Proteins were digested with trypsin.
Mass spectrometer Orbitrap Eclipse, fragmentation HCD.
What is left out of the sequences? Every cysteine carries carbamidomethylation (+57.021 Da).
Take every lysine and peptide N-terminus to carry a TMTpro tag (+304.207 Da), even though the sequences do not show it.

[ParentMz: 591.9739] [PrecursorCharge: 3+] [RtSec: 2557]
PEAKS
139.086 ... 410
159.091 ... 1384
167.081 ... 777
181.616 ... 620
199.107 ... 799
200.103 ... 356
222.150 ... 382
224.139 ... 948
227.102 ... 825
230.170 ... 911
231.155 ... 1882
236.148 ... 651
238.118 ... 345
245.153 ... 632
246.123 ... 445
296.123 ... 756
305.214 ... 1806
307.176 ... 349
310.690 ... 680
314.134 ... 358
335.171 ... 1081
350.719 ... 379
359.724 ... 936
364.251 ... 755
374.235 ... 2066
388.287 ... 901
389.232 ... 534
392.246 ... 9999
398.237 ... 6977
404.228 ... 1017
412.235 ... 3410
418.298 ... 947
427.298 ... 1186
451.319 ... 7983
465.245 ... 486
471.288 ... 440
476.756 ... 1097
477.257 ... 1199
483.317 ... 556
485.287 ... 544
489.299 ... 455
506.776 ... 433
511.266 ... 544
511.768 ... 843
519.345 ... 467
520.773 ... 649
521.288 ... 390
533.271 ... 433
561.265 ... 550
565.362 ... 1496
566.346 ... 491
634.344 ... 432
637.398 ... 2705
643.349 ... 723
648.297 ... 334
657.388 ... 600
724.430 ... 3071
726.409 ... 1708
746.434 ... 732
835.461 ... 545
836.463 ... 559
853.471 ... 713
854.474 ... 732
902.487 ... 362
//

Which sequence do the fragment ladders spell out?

A neutral mass of 1772.900 Da follows from the precursor at m/z 591.9739 with charge 3+.

y ions in order from the C-terminus, measured from water plus a proton (19.018):
y1 451.319: +432.301 = K(+304.21)
y2 637.398: +186.079 = W
y3 724.430: +87.032 = S
y4 853.471: +129.041 = E
Mass difference, last y ion to MH+: 920.44 = an unread stretch

Reading from the N-terminal end, the b series starts at a proton (1.007):
b1 392.246: +391.239 = S with the terminal +304.21
b2 489.299: +97.053 = P
b4 657.388: +168.089 = maybe A + P; order not shown

The complement of y 853.471 lies 264.06 from b 657.388: an unread stretch

Reading, N- to C-terminus: SP[168.089][264.06]ESWK (unresolved stretches are given as masses).

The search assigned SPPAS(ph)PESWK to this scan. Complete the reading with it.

168.089 Da is PA, whose residues add up to 168.090.
264.06 Da is S(ph)P, whose residues add up to 264.051.
Its calculated mass is 1772.900 Da, and the precursor gives 1772.900.

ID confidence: confident
Marked peaks: [(392.25, "b1"), (451.32, "y1"), (724.43, "y3"), (637.40, "y2"), (305.21, "cleaved tag"), (726.41, "b5-H3PO4"), (159.09, "imm W"), (227.10, "int PE"), (199.11, "int PE-CO"), (296.12, "int PES-H2O"), (364.25, "a1"), (854.47, "y4 isotope"), (853.47, "y4"), (310.69, "y2-NH3++"), (657.39, "b4"), (836.46, "y4-H2O isotope"), (835.46, "y4-H2O"), (489.30, "b2"), (471.29, "b2-H2O"), (314.13, "int PES")]